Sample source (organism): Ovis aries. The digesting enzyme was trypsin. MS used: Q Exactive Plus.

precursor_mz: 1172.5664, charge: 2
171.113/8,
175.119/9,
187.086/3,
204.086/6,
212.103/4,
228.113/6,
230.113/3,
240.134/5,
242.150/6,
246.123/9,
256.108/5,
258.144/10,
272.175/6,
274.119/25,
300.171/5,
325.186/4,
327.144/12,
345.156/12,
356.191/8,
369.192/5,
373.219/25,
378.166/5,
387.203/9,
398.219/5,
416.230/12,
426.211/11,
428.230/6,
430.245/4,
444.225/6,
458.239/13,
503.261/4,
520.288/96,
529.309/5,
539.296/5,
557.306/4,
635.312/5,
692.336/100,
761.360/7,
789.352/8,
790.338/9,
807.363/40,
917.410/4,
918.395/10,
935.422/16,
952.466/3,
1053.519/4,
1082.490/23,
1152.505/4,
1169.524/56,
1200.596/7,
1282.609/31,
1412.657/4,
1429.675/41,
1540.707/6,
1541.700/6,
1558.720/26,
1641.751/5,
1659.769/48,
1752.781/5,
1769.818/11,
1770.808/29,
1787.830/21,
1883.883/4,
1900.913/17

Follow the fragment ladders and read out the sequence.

Precursor record: m/z 1172.5664 | charge 2+ | neutral mass 2343.118 Da.

y ions in order from the C-terminus, measured from water plus a proton (19.018):
y1 175.119: +156.101 = R
y3 373.219: +198.100 = a mass that would fit P + T
y4 520.288: +147.069 = F
y5 635.312: +115.024 = D
y6 692.336: +57.024 = G
y7 807.363: +115.027 = D
y8 935.422: +128.059 = Q
y9 1082.490: +147.068 = F
y10 1169.524: +87.034 = S
y11 1282.609: +113.085 = L/I
y12 1429.675: +147.066 = F
y13 1558.720: +129.045 = E
y14 1659.769: +101.049 = T
y15 1787.830: +128.061 = Q
y16 1900.913: +113.083 = L/I
Difference between MH+ and the last y ion: 443.21 = a gap (residues unknown)

Beginning at a proton (1.007), read the b ions from the N-terminus:
b2 171.113: +170.106 = a mass that would fit A + V, or G + L/I
b3 258.144: +87.031 = S
b4 444.225: +186.081 = W
b5 557.306: +113.081 = L/I

Result: [170.106]SWLQTEFLSFQDGDF[198.100]R, incomplete where a mass is shown. Read L as L or I.

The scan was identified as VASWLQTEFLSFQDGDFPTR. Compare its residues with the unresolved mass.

VA accounts for the 170.106 gap (calc. 170.106).
PT accounts for the 198.100 gap (calc. 198.100).
Whole peptide: calculated 2343.117 Da, measured 2343.118.

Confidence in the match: 0.99
Marked peaks:
- 175.119: y1 +R
- 373.219: y3 +PT
- 520.288: y4 +F
- 635.312: y5 +D
- 692.336: y6 +G
- 807.363: y7 +D
- 935.422: y8 +Q
- 1082.490: y9 +F
- 1169.524: y10 +S
- 1282.609: y11 +L
- 1429.675: y12 +F
- 1558.720: y13 +E
- 1659.769: y14 +T
- 1787.830: y15 +Q
- 1900.913: y16 +L
- 171.113: b2 +VA
- 258.144: b3 +S
- 444.225: b4 +W
- 557.306: b5 +L
- 356.191: y3-NH3
- 503.261: y4-NH3
- 789.352: y7-H2O
- 790.338: y7-NH3
- 917.410: y8-H2O
- 918.395: y8-NH3
- 1152.505: y10-NH3
- 1412.657: y12-NH3
- 1540.707: y13-H2O
- 1541.700: y13-NH3
- 1641.751: y14-H2O
- 1769.818: y15-H2O
- 1770.808: y15-NH3
- 1883.883: y16-NH3
- 240.134: b3-H2O
- 426.211: b4-H2O
- 539.296: b5-H2O
- 416.230: a4
- 212.103: QT-H2O internal
- 230.113: QT internal
- 242.150: LQ internal
- 246.123: SW-CO internal
- 256.108: SW-H2O internal
- 272.175: WL-CO internal
- 274.119: SW internal
- 300.171: WL internal
- 327.144: ASW-H2O internal
- 345.156: ASW internal
- 369.192: SWL-H2O internal
- 378.166: TEF internal
- 387.203: SWL internal
- 428.230: WLQ internal
- 458.239: ASWL internal